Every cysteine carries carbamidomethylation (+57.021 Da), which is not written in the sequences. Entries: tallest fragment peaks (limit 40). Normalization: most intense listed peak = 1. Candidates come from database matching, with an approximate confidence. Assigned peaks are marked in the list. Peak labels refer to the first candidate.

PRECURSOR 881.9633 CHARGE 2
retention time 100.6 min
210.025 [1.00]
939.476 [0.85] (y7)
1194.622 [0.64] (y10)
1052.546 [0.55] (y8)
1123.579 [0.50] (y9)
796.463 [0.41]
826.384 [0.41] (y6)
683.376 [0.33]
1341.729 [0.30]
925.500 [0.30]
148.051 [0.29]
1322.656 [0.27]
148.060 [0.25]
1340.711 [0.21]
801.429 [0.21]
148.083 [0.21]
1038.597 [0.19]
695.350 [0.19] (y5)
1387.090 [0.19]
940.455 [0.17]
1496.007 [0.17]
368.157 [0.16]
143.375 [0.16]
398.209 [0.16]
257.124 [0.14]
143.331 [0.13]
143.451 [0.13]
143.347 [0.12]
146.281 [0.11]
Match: LAQQQAALLMQQEER[Label:13C(6)], probability 90%
Chemical formula: C67[13C]6H125N23O25S; Calculated mass: 1761.9139 Da; Precursor error: -1.0 ppm; Matched intensity: 36%; From protein: Splicing factor 3B subunit 2 (SF3B2, Q13435); Position in protein: 149-163; Protein's organism: Homo sapiens; Measured neutral mass: 1761.912 Da

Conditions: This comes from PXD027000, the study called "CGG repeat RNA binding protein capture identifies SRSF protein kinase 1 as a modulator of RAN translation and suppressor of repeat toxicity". The sample was obtained from Homo sapiens. Sample details: strain: HEK293T; material: cells; extract: FLAG pull-down of PP7-tagged RNA. Digestion of the proteins employed trypsin. Which instrument and fragmentation? Orbitrap Fusion and HCD.